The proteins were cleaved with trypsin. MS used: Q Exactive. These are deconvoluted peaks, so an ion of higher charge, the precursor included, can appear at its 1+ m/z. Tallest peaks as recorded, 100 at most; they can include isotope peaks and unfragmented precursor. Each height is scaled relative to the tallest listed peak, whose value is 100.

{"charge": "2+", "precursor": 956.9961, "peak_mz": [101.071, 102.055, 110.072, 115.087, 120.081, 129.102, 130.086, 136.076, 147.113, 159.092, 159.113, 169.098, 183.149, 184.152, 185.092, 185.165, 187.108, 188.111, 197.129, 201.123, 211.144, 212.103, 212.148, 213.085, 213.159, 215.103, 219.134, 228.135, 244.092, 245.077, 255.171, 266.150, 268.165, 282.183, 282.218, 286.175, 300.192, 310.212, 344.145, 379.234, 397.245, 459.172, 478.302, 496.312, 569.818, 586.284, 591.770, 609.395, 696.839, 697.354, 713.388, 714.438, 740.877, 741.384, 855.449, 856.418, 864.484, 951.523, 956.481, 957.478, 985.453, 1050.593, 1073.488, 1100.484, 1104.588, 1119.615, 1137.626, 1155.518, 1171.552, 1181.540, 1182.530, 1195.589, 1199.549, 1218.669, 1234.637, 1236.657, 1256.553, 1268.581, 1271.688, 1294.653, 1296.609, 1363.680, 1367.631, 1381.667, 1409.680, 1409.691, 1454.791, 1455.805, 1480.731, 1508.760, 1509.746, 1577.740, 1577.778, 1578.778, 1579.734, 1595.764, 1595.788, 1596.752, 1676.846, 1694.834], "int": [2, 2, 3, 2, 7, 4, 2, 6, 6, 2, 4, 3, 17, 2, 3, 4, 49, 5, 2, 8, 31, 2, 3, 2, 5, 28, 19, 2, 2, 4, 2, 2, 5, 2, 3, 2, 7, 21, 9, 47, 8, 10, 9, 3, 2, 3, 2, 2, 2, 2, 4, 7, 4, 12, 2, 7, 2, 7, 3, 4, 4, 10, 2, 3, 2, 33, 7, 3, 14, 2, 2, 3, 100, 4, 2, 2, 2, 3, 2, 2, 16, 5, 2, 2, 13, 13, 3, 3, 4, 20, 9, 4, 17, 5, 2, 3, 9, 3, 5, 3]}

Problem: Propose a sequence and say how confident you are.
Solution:
- DVEDPSAERTVPLVSVLS	0.99

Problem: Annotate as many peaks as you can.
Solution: 1199.549 -> b11, 187.108 -> a2, 211.144 -> internal-PL, 215.103 -> b2, 310.212 -> internal-VPL, 1508.760 -> b14, 219.134 -> y2, 183.149 -> internal-PL-CO, 1577.778 -> b15-H2O, 1296.609 -> b12, 1171.552 -> a11, 1409.691 -> b13, 459.172 -> b4, 1595.788 -> b15, 344.145 -> b3, 397.245 -> internal-PLVS, 201.123 -> y2-H2O, 300.192 -> y3-H2O, 714.438 -> y7, 213.159 -> internal-LV, 1676.846 -> b16-H2O, 1578.778 -> b15-H2O iso1, 268.165 -> internal-VSV-H2O, 188.111 -> a2 iso1, 185.165 -> internal-LV-CO, 245.077 -> internal-ED, 1100.484 -> b10, 185.092 -> internal-PS, 496.312 -> internal-PLVSV, 212.148 -> internal-PL iso1, 1181.540 -> b11-H2O, 102.055 -> E immonium, 609.395 -> internal-PLVSVL, 286.175 -> internal-VSV, 1182.530 -> b11-NH3, 696.839 -> b13-NH3^2, 184.152 -> internal-PL-CO iso1, 213.085 -> internal-DP, 591.770 -> b11-NH3^2, 197.129 -> internal-VP

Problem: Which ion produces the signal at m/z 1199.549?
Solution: The annotation at m/z 1199.549 is b11, which stands for the first 11 residues (DVEDPSAERTV), charge 1+.

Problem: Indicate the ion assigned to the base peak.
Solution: You are looking at b11 at m/z 1199.549, which corresponds to the first 11 residues (DVEDPSAERTV), charge 1+.

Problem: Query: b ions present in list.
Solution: b2, b3, b4, b10, b11, b12, b13, b14 and b15.